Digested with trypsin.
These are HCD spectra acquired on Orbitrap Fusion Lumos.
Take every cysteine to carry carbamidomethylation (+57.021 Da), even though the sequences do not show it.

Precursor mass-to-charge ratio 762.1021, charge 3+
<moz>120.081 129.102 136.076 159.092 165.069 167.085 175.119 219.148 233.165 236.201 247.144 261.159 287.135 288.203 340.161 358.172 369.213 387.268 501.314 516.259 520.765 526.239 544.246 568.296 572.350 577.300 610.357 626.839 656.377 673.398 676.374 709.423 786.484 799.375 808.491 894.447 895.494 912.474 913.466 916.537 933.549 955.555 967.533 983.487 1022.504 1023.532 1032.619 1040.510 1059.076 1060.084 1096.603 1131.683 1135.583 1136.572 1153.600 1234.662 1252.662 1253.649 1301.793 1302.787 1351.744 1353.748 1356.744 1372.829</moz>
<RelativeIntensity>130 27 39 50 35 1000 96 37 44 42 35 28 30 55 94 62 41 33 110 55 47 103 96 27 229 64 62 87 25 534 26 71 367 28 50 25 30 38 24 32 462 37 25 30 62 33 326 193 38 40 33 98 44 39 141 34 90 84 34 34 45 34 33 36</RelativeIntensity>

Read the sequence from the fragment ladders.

With a charge of 3+, the precursor at m/z 762.1021 amounts to 2283.284 Da as a neutral molecule.

y-ion ladder, read starting at the C-terminus, from H2O plus a proton (19.018):
y1 175.119: +156.101 = R
y2 288.203: +113.084 = L/I
y3 387.268: +99.065 = V
y4 501.314: +114.046 = N
y5 572.350: +71.036 = A
y6 673.398: +101.048 = T
y7 786.484: +113.086 = L/I
y8 933.549: +147.065 = F
y9 1032.619: +99.070 = V
y10 1131.683: +99.064 = V
y12 1301.793: +170.110 = a gap (could be A + V, or G + L/I, in either order)
y13 1372.829: +71.036 = A
End of the y ladder to MH+: 911.46 = an open gap

b series, N-terminal residue first, counted from a proton (1.007):
b 287.135: +286.128 = an open gap
b 358.172: +71.037 = A
b 544.246: +186.074 = W
b 799.375: +255.129 = an open gap
b 983.487: +184.112 = a gap (could be A + L/I, in either order)
b 1040.510: +57.023 = G
b 1153.600: +113.090 = L/I
b 1252.662: +99.062 = V
b 1351.744: +99.082 = V

Given the precursor mass, the b ion at 799.375 and the y ion at 1372.829 break bonds that are 113.10 apart: L/I

Reading, N- to C-terminus: {286.128}AW{255.129}LAGLVVFLTANVLR (unresolved stretches are given as masses). L stands for leucine or isoleucine, which have the same mass.

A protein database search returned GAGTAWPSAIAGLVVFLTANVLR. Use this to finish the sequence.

286.128 Da is GAGT, whose residues add up to 286.128.
255.129 Da is PSA, whose residues add up to 255.122.
Its calculated mass is 2283.274 Da, and the precursor gives 2283.284.

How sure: good
Peak annotations: {"y6": 673.40, "y8": 933.55, "y7": 786.48, "y9": 1032.62, "y5": 572.35, "b12": 1040.51, "b13": 1153.60, "imm(F)": 120.08, "y4": 501.31, "b6-H2O": 526.24, "y10": 1131.68, "y1": 175.12, "b6": 544.25, "b5-H2O": 340.16, "b14": 1252.66, "b5": 358.17, "b12-H2O": 1022.50, "y2": 288.20, "a6": 516.26, "imm(W)": 159.09, "b15": 1351.74, "int(FL-CO)": 233.17, "b13-H2O": 1135.58, "int(PSAI)": 369.21, "int(VF-CO)": 219.15, "y18-NH3++": 955.56, "y13": 1372.83, "int(VF)": 247.14, "y12 M+1": 1302.79, "b14-H2O": 1234.66, "y12": 1301.79, "y3": 387.27, "b4": 287.14, "b11": 983.49, "int(FL)": 261.16, "b9": 799.38, "y6-NH3": 656.38, "b10-H2O": 894.45}